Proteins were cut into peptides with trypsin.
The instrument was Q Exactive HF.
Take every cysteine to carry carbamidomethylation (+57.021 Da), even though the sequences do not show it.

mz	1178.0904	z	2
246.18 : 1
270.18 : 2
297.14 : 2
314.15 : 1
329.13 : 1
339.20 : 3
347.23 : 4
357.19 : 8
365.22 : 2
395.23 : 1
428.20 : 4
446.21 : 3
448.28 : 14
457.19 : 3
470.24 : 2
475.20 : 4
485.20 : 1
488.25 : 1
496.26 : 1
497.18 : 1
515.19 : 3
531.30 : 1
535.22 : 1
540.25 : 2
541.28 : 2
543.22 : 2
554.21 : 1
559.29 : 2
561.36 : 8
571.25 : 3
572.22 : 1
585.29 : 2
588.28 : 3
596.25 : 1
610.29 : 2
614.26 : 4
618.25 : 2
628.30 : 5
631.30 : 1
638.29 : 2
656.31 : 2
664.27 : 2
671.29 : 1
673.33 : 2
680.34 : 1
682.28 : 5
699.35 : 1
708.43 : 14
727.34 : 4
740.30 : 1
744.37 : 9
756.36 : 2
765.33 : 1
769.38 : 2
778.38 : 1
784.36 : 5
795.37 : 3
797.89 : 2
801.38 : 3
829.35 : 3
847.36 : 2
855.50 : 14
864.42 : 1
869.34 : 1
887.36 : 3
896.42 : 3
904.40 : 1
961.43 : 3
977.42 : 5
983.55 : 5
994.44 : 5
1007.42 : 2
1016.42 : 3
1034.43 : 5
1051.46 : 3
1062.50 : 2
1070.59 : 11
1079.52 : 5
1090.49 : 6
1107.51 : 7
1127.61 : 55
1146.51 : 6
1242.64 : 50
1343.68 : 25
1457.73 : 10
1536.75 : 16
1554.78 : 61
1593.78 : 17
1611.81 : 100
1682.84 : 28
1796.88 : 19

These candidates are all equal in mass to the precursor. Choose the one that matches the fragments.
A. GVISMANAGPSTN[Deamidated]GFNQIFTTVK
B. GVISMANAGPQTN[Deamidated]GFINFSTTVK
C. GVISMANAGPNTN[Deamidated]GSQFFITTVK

C, that is, GVISMANAGPNTN[Deamidated]GSQFFITTVK. Matches among the b and y ions: 15 for A, 14 for B and 21 for C.

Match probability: 0.99
Peaks accounted for:
y2	246.18
y3	347.23
y4	448.28
y5	561.36
y6	708.43
y7	855.50
y8	983.55
y9	1070.59
y10	1127.61
y11	1242.64
y12	1343.68
y13	1457.73
y14	1554.78
y15	1611.81
y16	1682.84
y17	1796.88
b3	270.18
b5	488.25
b6	559.29
b7	673.33
b8	744.37
y14-NH3 2+	769.38
y15-H2O	1593.78
y15-NH3 2+	797.89
b4-H2O	339.20
b5-H2O	470.24
b6-H2O	541.28
b7-NH3	656.31
b8-NH3	727.34
b9-NH3	784.36
a6	531.30